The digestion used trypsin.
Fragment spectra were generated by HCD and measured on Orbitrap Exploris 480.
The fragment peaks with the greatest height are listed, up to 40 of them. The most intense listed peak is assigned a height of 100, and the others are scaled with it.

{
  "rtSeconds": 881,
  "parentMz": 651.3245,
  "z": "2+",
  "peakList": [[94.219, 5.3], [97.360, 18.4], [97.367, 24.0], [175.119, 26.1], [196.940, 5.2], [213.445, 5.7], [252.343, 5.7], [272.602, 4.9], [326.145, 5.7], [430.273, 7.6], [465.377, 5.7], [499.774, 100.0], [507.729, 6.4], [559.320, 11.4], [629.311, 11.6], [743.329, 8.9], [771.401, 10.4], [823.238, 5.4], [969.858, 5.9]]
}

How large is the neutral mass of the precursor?
Using (m/z − 1.00728) × 2, the mass is 1300.634 Da.

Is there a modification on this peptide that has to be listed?
None.

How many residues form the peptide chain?
The peptide is 12 residues long.

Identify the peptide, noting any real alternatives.
TSDARPDEAAIR (99%)

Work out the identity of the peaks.
m/z 499.774: y9++
m/z 175.119: y1
m/z 559.320: y5
m/z 771.401: y7
m/z 743.329: b7
m/z 430.273: y4
m/z 507.729: b10++

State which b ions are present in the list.
b7 and b10.